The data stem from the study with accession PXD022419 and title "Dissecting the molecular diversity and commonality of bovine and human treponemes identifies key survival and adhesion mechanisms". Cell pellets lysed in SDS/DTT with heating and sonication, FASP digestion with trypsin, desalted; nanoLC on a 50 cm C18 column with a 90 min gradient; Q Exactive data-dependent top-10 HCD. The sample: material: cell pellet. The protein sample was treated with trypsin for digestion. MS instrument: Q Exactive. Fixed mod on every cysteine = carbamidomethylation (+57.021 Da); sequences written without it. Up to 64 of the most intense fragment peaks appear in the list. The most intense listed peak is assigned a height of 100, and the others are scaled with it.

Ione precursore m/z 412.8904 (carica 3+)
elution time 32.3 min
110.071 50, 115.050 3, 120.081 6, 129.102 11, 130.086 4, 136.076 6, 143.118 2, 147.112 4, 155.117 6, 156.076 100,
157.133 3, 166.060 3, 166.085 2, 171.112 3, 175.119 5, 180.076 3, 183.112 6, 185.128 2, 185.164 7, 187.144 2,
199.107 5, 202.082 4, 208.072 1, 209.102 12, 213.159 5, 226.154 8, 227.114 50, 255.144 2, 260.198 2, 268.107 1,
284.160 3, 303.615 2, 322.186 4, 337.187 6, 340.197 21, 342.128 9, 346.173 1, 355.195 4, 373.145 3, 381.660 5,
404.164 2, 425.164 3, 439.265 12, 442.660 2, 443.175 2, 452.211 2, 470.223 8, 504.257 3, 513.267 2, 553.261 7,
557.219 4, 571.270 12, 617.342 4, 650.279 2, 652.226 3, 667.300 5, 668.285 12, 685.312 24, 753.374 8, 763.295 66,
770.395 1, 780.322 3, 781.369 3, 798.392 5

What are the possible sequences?
#1 KPEDTNIVIAH - 99%

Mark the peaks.
110.071 is immonium H, 156.076 is y1, 157.133 is internal IA-28, 185.128 is internal IA, 185.164 is internal IV-28, 209.102 is y2-18, 213.159 is internal IV, 226.154 is b2, 227.114 is y2, 322.186 is y3-18, 337.187 is b3-18, 340.197 is y3, 342.128 is internal PED, 355.195 is b3, 439.265 is y4, 443.175 is internal PEDT, 452.211 is b4-18, 470.223 is b4, 553.261 is b5-18, 557.219 is internal PEDTN, 571.270 is b5, 667.300 is b6-18, 668.285 is b6-17, 685.312 is b6, 781.369 is b7-17, 798.392 is b7

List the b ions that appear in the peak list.
b2, b3, b4, b5, b6 and b7.

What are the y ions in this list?
y1, y2, y3 and y4.

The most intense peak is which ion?
The identity of the m/z 156.076 peak is y1: the last residue (H), charge 1+.